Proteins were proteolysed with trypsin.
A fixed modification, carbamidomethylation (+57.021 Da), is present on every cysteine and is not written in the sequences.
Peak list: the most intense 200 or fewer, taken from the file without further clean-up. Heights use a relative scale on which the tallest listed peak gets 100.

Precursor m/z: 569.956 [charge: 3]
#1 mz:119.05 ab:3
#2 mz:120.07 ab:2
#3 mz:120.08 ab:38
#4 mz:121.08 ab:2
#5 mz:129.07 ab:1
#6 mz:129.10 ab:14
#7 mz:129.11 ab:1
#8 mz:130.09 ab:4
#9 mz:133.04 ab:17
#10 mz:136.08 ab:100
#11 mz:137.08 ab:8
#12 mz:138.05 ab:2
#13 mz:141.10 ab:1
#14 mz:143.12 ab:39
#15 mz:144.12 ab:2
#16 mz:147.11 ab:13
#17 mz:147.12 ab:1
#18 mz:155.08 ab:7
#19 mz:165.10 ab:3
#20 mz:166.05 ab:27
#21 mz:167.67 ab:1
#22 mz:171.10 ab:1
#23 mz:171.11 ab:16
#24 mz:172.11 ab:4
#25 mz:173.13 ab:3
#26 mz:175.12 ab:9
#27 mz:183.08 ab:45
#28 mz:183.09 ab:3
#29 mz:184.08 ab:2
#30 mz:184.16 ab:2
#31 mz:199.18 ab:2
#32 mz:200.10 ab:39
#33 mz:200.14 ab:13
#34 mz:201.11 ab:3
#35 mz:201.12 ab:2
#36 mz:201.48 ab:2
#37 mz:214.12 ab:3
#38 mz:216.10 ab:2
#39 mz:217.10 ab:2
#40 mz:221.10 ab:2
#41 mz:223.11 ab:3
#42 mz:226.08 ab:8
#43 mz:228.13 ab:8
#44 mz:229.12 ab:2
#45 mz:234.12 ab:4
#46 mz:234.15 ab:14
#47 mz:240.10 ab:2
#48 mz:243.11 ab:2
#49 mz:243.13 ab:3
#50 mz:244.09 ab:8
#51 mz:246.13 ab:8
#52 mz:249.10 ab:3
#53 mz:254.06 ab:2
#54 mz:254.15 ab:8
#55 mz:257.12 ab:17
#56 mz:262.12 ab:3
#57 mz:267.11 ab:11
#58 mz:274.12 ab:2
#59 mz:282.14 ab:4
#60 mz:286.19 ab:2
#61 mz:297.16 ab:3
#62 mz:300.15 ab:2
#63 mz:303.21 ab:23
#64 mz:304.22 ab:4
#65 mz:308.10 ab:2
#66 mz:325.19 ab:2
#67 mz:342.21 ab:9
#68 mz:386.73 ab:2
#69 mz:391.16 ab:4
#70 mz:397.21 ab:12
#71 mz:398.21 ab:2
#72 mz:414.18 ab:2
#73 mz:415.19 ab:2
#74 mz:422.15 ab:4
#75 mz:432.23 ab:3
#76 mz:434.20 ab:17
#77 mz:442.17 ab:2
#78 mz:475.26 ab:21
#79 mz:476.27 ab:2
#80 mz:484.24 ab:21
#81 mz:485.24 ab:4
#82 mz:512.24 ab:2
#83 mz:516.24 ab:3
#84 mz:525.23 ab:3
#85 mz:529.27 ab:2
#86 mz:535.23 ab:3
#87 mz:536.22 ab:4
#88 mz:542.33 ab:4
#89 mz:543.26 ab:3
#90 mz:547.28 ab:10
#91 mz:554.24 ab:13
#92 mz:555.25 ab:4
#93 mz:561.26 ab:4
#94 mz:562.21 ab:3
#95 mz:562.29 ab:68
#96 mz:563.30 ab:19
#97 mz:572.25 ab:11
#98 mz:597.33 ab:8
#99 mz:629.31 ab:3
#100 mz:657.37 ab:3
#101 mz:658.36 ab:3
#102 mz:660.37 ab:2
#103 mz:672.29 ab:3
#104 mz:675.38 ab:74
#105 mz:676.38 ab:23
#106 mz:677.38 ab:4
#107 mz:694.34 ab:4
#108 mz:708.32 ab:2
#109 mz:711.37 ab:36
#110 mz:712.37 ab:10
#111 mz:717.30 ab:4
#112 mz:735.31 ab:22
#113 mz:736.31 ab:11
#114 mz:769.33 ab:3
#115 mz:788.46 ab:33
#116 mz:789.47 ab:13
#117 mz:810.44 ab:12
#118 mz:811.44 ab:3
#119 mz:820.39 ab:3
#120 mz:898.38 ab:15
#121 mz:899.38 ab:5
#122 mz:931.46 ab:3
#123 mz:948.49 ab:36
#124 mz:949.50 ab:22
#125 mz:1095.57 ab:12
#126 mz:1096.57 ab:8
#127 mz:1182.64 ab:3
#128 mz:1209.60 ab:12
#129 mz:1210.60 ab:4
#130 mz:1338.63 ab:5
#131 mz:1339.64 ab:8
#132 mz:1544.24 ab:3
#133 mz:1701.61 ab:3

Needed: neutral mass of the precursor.
1706.846 Da, calculated as (m/z − 1.00728) × 3.

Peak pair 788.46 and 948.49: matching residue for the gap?
Subtraction gives 160.03, which matches the residue mass of cysteine (C) with carbamidomethylation (160.03).

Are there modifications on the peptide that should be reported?
The answer is no.

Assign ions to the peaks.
[(147.11, "y1 +K"), (303.21, "y2 +R"), (475.26, "y4 +GD"), (562.29, "y5 +S"), (675.38, "y6 +L"), (788.46, "y7 +I"), (948.49, "y8 +C"), (1095.57, "y9 +F"), (1209.60, "y10 +N"), (200.10, "b2 +AQ"), (257.12, "b3 +G"), (129.10, "y1-H2O"), (130.09, "y1-NH3"), (286.19, "y2-NH3"), (657.37, "y6-H2O"), (931.46, "y8-NH3"), (183.08, "b2-NH3"), (240.10, "b3-NH3"), (172.11, "a2"), (143.12, "internal-GI-CO"), (171.11, "internal-GI"), (173.13, "internal-LS-CO"), (201.12, "internal-LS"), (216.10, "internal-EN-CO"), (226.08, "internal-EN-H2O"), (234.12, "internal-NF-CO"), (243.13, "internal-IE"), (244.09, "internal-EN"), (246.13, "internal-CI-CO"), (262.12, "internal-NF"), (274.12, "internal-CI"), (282.14, "internal-GIE-H2O"), (300.15, "internal-GIE"), (308.10, "internal-FC"), (391.16, "internal-ENF"), (422.15, "internal-NFC"), (535.23, "internal-NFCI"), (120.08, "F immonium"), (133.04, "C(cam) immonium"), (121.08, "F immonium 13C"), (144.12, "internal-GI-CO 13C"), (184.08, "b2-NH3 13C"), (201.11, "b2 13C"), (304.22, "y2 13C"), (563.30, "y5 13C"), (676.38, "y6 13C"), (677.38, "y6 13C2"), (789.47, "y7 13C"), (949.50, "y8 13C"), (1096.57, "y9 13C"), (1210.60, "y10 13C")]

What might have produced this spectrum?
AQGIENFCILSGDRK, firm, 99%